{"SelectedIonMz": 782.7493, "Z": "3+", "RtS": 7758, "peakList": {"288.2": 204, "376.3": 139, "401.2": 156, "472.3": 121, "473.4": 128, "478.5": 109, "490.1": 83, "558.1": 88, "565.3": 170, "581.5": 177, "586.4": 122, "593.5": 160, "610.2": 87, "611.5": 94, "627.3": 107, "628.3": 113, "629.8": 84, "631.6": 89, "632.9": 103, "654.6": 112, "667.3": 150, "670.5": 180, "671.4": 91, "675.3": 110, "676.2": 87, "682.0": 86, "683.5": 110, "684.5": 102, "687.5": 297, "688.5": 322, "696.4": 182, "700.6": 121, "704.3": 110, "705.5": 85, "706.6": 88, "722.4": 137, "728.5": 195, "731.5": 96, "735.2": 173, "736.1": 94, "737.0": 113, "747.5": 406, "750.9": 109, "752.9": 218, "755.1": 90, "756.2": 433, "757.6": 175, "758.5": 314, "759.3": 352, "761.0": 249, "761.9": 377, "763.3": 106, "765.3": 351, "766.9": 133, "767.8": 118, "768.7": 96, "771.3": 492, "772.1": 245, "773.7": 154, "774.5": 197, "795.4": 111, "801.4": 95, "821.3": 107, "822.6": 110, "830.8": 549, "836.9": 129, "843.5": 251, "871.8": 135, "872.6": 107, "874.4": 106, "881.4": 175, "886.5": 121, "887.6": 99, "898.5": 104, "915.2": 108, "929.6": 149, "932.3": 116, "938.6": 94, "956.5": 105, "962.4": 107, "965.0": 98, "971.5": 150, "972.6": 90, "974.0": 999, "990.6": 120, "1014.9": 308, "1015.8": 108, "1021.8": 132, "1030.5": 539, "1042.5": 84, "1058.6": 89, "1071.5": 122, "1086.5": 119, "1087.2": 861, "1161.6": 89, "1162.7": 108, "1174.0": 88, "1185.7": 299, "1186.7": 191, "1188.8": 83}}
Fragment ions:
* 288.2 = y2 +LR
* 401.2 = y3 +I
* 472.3 = y4 +A
* 586.4 = y5 +N
* 687.5 = y6 +T
* 758.5 = y7 +A
* 886.5 = y8 +Q
* 1161.6 = y10 +M[Oxidation]Q
* 581.5 = y10^2
* 688.5 = y12^2 +DV
* 843.5 = b6
* 971.5 = b7 +Q
* 1185.7 = b9 +DV
* 593.5 = b9^2
* 830.8 = b13^2
* 974.0 = b16^2 +TNA
* 1086.5 = b8 or b18^2
* 972.6 = b7 isotope
* 1186.7 = b9 isotope
What it could be:
- [TMT6plex]-NLGIESQDVM[Oxidation]QQATNAILR - 0.99
Formula: C95[13C]4H169N28[15N]O34S | Bond coverage: 10 of 18 | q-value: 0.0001 | Taxon: Homo sapiens | Stretches of unproven order: N1-S6, D8-V9, M10-Q11, L18-R19

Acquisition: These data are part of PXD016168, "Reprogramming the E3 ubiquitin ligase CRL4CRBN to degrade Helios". Species sampled: Homo sapiens. The study develops small-molecule molecular glues that reprogram the CRL4-CRBN E3 ligase to degrade the Treg transcription factor Helios. Global proteomics in Jurkat cells treated with DMSO (triplicate) or 1 µM of compound ALV1 or ALV2 for 4 hours assesses degradation selectivity, with all conditions multiplexed in one TMT 11-plex pool analysed as 24 fractions. Conditions of this sample: run type: fraction series; strain: Jurkat; material: cells; health: T-cell acute lymphoblastic leukemia cell line; time: 4 hours; tmt channels: vehicle (DMSO) x3, ALV1 1 µM, ALV2 1 µM; fraction: 8. Enzyme used for proteolysis: trypsin. The measurements used Orbitrap Fusion Lumos as the mass spectrometer and CID for fragmentation. The fragment scans are low resolution (about ±0.5 m/z).